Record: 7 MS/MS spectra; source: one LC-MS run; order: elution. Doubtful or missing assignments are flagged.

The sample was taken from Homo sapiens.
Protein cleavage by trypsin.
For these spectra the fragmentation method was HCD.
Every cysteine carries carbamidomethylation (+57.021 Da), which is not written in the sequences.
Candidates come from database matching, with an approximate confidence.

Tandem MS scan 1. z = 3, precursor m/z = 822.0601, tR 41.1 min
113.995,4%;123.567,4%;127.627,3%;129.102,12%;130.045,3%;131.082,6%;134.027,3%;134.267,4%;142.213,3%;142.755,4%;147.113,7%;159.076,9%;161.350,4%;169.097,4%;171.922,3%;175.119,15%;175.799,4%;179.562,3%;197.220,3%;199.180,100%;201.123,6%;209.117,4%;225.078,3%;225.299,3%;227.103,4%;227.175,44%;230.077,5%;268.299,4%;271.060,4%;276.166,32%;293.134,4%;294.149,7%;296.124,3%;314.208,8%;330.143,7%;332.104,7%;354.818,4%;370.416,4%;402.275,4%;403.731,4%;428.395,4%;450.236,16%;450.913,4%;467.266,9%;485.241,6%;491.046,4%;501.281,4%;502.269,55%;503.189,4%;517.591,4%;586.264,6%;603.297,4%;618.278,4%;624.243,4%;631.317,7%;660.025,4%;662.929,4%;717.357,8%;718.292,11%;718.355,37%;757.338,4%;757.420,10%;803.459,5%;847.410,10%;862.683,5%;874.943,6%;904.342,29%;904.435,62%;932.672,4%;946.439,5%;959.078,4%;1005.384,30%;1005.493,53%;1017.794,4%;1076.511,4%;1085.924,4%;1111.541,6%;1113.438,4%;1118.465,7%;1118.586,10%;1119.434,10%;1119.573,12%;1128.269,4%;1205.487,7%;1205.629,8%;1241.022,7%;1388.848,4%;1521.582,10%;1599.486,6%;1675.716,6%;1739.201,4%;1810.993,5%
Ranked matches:
- IISANGCKVDNSSLTGESEPQ(+0.98)TR (confidence 0.50)
- IISAN(+0.98)GCKVDNSSLTGESEPQTR (confidence 0.30)
- IISANGCKVDN(+0.98)SSLTGESEPQTR (confidence 0.10)
Too few site-determining ions to place the modification firmly.
Species: Homo sapiens
Ions assigned (first sequence):
m/z 175.119: y1
m/z 199.180: a2
m/z 227.175: b2
m/z 276.166: y2
m/z 314.208: b3
m/z 330.143: SANG internal
m/z 332.104: NGC internal
m/z 485.241: y4-NH3
m/z 502.269: y4
m/z 603.297: y11^2
m/z 631.317: y5
m/z 946.439: y17-NH3^2

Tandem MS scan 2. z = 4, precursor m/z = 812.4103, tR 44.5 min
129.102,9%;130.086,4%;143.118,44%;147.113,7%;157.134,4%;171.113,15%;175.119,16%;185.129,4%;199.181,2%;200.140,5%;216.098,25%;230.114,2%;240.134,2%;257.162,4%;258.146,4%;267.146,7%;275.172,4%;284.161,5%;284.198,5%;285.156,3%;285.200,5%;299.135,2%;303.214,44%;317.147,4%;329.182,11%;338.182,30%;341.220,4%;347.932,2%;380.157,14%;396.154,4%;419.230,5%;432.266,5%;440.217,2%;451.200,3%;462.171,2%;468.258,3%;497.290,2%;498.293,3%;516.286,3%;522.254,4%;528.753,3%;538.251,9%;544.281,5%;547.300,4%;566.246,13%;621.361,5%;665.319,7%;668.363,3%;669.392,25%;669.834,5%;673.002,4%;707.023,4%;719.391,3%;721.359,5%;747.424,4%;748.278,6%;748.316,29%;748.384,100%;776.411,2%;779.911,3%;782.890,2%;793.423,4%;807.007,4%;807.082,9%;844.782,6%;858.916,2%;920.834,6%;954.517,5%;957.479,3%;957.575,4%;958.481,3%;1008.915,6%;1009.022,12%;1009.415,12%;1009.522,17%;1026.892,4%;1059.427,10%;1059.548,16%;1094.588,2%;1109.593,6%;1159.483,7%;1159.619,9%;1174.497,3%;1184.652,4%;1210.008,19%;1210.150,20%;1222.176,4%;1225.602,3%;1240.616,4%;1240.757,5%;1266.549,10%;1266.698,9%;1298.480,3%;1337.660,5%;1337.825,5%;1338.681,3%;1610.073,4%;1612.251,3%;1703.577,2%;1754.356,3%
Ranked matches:
- GISQTNLITTVTPEKKAEEERDEEEDKR picked at isotope +1 (confidence 0.60)
Ions assigned:
m/z 143.118: a2
m/z 171.113: b2
m/z 175.119: y1
m/z 240.134: b3-H2O
m/z 258.146: b3
m/z 303.214: y2

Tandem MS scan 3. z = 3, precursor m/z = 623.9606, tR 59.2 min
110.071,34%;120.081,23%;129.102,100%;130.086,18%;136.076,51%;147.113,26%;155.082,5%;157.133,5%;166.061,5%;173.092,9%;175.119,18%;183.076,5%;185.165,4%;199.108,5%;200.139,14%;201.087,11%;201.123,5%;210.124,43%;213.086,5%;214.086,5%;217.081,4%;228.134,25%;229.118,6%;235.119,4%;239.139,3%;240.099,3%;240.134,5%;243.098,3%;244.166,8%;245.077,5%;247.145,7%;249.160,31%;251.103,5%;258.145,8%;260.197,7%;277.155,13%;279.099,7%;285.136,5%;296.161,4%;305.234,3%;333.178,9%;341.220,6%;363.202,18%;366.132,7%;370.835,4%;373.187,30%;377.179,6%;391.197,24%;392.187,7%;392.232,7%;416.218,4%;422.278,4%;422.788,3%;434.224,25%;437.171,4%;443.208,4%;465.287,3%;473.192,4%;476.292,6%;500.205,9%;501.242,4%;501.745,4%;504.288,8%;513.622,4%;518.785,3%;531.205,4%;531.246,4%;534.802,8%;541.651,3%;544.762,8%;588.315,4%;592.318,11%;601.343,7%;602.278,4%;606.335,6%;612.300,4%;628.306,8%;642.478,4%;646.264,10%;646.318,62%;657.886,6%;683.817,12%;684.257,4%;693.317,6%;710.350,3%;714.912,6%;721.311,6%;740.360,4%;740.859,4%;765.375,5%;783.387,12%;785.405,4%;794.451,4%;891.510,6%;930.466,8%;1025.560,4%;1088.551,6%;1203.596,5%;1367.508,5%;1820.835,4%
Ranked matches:
- (+42.01)-AKYVYDSAFHPDTGEK (confidence 0.98)
Mass error: +1.0 ppm
Species: Homo sapiens
Ions assigned:
m/z 110.071: immonium H
m/z 120.081: immonium F
m/z 129.102: y1-H2O
m/z 130.086: y1-NH3
m/z 136.076: immonium Y
m/z 147.113: y1
m/z 258.145: y2-H2O
m/z 333.178: y3
m/z 366.132: YDS internal
m/z 392.187: y7^2
m/z 416.218: y4-H2O
m/z 434.224: y4
m/z 437.171: YDSA internal
m/z 443.208: SAFH internal
m/z 476.292: a4
m/z 500.205: PDTGE internal
m/z 501.242: y9^2
m/z 501.745: y9^2 iso1
m/z 504.288: b4
m/z 531.246: y5-H2O
m/z 544.762: y10^2
m/z 602.278: y11^2
m/z 628.306: y6-H2O
m/z 646.318: y6

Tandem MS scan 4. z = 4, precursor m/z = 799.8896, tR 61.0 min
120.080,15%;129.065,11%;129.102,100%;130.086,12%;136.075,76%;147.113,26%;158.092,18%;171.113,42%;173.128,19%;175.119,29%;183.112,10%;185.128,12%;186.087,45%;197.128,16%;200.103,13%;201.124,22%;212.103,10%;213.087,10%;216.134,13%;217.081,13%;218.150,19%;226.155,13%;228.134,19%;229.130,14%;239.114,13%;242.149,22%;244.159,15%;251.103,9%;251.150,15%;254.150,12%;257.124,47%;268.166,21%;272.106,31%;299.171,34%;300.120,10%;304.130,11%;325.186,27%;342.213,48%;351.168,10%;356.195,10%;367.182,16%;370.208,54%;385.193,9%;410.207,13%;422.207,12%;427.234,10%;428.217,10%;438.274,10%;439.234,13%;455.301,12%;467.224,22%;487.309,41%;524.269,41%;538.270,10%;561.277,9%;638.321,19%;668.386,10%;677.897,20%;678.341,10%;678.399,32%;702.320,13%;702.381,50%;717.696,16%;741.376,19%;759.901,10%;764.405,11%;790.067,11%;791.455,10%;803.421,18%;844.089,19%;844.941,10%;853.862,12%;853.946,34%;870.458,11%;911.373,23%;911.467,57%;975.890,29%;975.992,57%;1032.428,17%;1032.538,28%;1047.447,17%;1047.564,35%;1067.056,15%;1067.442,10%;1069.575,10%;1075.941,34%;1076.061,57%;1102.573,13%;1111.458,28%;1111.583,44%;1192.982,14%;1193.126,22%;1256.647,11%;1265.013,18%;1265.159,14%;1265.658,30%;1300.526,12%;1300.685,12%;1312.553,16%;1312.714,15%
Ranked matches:
- LGAGALNAGSYASLEDTSDKLDGTASEDGRVR (confidence 0.90)
Mass error: +0.4 ppm
Species: Homo sapiens
Ions assigned:
m/z 136.075: immonium Y
m/z 158.092: y1-NH3
m/z 171.113: b2
m/z 175.119: y1
m/z 242.149: b3
m/z 244.159: y4^2
m/z 299.171: b4
m/z 342.213: a5
m/z 370.208: b5
m/z 487.309: y4
m/z 638.321: y12^2

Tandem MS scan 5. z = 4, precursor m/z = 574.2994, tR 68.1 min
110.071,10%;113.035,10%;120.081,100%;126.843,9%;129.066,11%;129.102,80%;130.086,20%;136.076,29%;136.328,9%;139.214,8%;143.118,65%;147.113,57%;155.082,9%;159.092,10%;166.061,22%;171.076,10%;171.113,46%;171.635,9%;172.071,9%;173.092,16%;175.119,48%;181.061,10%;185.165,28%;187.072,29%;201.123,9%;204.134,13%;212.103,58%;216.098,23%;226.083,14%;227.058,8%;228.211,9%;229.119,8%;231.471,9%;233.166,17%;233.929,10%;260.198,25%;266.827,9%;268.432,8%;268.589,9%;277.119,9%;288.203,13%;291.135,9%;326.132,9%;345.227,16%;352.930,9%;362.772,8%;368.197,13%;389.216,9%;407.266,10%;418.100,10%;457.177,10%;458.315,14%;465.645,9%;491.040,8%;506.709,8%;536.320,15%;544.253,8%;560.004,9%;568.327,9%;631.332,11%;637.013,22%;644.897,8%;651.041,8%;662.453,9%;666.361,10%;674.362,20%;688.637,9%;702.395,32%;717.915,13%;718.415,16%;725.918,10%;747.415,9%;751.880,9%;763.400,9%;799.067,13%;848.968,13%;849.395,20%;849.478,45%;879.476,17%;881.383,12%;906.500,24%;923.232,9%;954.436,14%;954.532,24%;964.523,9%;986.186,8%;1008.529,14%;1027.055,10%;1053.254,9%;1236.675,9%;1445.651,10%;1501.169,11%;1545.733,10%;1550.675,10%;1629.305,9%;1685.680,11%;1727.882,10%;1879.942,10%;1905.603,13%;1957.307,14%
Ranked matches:
- VATNPNFDGKLKEIDDEFIK picked at isotope +1 (confidence 0.60)
Ions assigned:
m/z 120.081: immonium F
m/z 129.102: y1-H2O
m/z 130.086: y1-NH3
m/z 143.118: a2
m/z 147.113: y1
m/z 171.113: b2
m/z 204.134: y3^2
m/z 260.198: y2
m/z 368.197: b4-H2O
m/z 407.266: y3

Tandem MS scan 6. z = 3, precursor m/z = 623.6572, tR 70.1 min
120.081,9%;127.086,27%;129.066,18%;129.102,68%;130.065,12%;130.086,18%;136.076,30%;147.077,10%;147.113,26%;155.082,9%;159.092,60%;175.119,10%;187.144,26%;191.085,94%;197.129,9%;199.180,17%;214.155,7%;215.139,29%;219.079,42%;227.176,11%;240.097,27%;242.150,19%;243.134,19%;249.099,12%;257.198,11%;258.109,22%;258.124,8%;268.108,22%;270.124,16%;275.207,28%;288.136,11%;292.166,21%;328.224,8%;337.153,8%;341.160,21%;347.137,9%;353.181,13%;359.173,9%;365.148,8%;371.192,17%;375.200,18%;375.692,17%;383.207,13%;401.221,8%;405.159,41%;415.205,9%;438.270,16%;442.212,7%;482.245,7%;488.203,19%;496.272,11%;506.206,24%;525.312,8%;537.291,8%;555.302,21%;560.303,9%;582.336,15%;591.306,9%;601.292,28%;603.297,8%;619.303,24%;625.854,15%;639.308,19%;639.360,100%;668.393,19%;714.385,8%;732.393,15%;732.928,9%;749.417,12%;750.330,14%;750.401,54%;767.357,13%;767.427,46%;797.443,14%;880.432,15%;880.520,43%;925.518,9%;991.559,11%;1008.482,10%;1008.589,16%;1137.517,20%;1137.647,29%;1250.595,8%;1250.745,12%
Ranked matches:
- M(+15.99)AWTLIEQLQGGSYKK (confidence 0.99)
Mass error: -0.2 ppm
Species: Homo sapiens
Ions assigned:
m/z 129.102: y1-H2O
m/z 130.086: y1-NH3
m/z 136.076: immonium Y
m/z 147.113: y1
m/z 155.082: b2-CH4SO
m/z 159.092: immonium W
m/z 191.085: a2
m/z 219.079: b2
m/z 257.198: y2-H2O
m/z 275.207: y2
m/z 328.224: TLI internal
m/z 341.160: b3-CH4SO
m/z 353.181: IEQ-H2O internal
m/z 359.173: AWT internal
m/z 365.148: GGSY internal
m/z 371.192: IEQ internal
m/z 375.200: y7-H2O^2
m/z 375.692: y7-NH3^2
m/z 405.159: b3
m/z 438.270: y3
m/z 506.206: b4

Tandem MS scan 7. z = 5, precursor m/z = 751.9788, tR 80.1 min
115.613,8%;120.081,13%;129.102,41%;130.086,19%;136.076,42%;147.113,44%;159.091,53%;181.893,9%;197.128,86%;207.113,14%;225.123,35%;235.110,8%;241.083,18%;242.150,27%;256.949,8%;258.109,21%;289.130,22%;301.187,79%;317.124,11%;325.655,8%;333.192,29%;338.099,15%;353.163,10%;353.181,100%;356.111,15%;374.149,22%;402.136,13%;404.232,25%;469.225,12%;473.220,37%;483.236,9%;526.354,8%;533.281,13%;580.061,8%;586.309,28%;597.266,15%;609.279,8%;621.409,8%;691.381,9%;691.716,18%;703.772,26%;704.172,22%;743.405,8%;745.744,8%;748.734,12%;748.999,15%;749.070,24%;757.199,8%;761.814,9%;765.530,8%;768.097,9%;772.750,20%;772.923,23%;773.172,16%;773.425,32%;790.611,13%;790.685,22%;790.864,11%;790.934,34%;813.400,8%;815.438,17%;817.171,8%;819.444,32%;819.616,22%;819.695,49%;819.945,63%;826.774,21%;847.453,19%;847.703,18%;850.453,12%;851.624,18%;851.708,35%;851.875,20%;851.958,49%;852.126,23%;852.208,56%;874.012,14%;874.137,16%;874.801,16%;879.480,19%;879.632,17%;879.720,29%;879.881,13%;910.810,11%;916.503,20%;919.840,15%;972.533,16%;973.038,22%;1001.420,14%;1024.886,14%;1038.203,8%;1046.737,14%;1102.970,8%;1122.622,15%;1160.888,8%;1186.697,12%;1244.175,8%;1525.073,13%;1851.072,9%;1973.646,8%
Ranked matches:
- (-17.03)-QLQEDAARLQAAYAGDKADDIQKRENEVLEAWK (confidence 0.60)
Ions assigned:
m/z 129.102: y1-H2O
m/z 130.086: y1-NH3
m/z 136.076: immonium Y
m/z 147.113: y1
m/z 159.091: immonium W
m/z 197.128: a2
m/z 207.113: b2-H2O
m/z 225.123: b2
m/z 258.109: DAA internal
m/z 333.192: y2
m/z 353.181: b3
m/z 404.232: y3